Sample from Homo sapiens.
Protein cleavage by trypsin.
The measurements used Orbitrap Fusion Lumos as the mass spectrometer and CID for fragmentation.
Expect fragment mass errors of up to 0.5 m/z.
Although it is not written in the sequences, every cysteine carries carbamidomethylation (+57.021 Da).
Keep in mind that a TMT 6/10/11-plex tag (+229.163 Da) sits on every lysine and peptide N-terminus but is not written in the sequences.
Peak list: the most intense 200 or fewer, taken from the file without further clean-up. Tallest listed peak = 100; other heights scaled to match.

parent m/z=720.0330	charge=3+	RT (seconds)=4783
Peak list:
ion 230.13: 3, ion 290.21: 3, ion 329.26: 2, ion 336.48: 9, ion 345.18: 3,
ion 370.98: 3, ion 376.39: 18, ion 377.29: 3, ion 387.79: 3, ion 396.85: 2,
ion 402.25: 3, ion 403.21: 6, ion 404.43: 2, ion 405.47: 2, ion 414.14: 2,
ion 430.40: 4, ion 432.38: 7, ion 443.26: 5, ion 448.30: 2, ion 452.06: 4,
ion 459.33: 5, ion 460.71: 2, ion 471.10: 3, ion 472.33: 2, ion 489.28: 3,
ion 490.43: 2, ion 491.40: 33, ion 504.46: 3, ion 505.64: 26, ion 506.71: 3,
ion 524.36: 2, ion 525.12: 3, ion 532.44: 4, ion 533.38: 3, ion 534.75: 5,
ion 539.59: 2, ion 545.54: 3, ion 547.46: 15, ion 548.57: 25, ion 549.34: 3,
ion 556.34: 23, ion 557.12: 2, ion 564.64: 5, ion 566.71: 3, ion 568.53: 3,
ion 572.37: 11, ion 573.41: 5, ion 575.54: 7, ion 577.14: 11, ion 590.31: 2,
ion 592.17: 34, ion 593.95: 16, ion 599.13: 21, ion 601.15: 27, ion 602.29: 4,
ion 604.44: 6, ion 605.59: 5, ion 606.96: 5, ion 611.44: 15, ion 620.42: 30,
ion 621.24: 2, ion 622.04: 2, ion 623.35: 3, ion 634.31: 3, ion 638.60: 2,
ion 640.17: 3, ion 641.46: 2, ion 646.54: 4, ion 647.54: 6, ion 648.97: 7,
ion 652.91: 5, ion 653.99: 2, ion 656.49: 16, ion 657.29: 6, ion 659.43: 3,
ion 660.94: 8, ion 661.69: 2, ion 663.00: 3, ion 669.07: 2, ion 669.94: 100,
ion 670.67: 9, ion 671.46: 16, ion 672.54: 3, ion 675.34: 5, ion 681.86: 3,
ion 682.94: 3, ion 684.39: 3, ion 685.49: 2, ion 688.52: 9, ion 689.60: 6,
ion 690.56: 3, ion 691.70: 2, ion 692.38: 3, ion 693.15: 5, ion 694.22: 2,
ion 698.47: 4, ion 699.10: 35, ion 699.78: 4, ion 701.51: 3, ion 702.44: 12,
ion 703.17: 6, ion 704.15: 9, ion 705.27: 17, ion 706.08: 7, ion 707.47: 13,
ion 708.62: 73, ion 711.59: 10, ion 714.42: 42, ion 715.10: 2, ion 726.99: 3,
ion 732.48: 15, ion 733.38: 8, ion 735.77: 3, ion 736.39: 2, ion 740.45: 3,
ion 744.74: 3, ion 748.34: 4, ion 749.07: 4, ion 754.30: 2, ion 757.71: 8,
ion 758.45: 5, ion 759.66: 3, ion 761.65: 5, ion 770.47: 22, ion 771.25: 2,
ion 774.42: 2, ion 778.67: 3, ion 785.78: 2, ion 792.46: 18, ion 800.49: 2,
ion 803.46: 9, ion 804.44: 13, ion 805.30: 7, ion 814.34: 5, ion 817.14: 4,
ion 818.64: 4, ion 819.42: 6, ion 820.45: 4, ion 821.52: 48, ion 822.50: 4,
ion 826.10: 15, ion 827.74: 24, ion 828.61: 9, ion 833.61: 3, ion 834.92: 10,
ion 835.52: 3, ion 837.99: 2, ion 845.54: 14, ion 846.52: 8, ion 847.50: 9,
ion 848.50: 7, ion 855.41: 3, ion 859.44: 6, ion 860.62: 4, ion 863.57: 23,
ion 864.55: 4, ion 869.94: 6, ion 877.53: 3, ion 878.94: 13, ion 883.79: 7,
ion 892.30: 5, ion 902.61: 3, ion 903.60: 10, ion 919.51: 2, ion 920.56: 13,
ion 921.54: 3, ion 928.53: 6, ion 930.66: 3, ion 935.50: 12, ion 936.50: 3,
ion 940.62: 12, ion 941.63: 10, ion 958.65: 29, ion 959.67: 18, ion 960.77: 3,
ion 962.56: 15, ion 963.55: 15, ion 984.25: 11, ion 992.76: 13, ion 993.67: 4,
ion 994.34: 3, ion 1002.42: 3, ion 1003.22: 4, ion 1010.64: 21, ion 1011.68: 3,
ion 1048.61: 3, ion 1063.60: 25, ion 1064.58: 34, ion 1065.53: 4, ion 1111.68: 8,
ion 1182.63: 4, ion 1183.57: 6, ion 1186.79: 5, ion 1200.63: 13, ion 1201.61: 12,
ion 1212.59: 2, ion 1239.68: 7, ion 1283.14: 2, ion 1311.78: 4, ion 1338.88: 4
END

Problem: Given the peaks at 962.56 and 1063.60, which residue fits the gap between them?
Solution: Observed 101.04, residue mass 101.05, matched to threonine (T).

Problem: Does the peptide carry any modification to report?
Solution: No modification to report.

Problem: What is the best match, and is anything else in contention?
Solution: {"DNLVSSIHTDDSLEVER": "near certain"}

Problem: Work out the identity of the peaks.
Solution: [(403.21, "y3 +VER"), (732.48, "y6 +SLE"), (847.50, "y7 +D"), (962.56, "y8 +D"), (1063.60, "y9 +T"), (1200.63, "y10 +H"), (601.15, "y10(2+)"), (345.18, "b1 +D"), (459.33, "b2 +N"), (572.37, "b3 +L"), (671.46, "b4 +V"), (758.45, "b5 +S"), (845.54, "b6 +S"), (958.65, "b7 +I"), (548.57, "b8(2+) +H"), (599.13, "b9(2+) +T"), (656.49, "b10(2+) +D"), (757.71, "b12(2+) +DS"), (992.76, "b16(2+)"), (940.62, "b7-18"), (573.41, "b3 13C"), (672.54, "b4 13C"), (733.38, "y6 13C"), (846.52, "b6 13C"), (959.67, "b7 13C"), (1201.61, "y10 13C")]

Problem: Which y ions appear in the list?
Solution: y3, y6, y7, y8, y9 and y10.

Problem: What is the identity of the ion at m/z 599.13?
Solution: The annotation at m/z 599.13 is b9(2+), which stands for the first 9 residues (DNLVSSIHT), charge 2+.